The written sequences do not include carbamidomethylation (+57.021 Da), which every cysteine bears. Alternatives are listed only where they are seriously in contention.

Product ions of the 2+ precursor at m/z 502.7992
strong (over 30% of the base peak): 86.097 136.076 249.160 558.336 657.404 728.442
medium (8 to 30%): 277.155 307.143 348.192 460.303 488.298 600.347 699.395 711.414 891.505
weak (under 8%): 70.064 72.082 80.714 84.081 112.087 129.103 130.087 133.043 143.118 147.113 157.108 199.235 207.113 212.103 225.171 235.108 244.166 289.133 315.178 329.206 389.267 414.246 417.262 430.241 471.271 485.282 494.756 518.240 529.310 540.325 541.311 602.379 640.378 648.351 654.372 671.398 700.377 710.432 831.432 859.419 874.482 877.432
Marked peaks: y1 +K = 147.113, y2 +P = 244.166, y5 +GTR = 558.336, y6 +V = 657.404, y6++ = 329.206, y7 +A = 728.442, y8 +Y = 891.505, b2 +IY = 277.155, b3 +A = 348.192, y1-H2O = 129.103, y1-NH3 = 130.087, y5-H2O = 540.325, y5-NH3 = 541.311, y6-NH3 = 640.378, y7-H2O = 710.432, y7-NH3 = 711.414, y8-NH3 = 874.482, a2 = 249.160, int. YA-CO = 207.113, int. YA = 235.108, int. GTR = 315.178, int. VGTR = 414.246, P immonium = 70.064, V immonium = 72.082, K-NH3 immonium = 84.081, L/I immonium = 86.097, R-NH3 immonium = 112.087, Y immonium = 136.076
Potential peptides:
1. IYAVGTRPK (prob. 99%)
Chemical formula: C46H77N13O12
Monoisotopic mass: 1003.5815 Da
Precursor mass error: +2.4 ppm
Explained intensity: 74%
Backbone bonds with an ion: 6 of 8
Probably co-isolated: RIFAPNCK, 2+, precursor 503.27. Ions: y2 = 307.143, b3 = 417.262, b4 = 488.298, y4 = 518.240, b6 = 699.395

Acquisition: Recorded for this sample: organism: Treponema phagedenis; material: cell pellet. Cleavage enzyme: trypsin. The spectra were recorded on Q Exactive.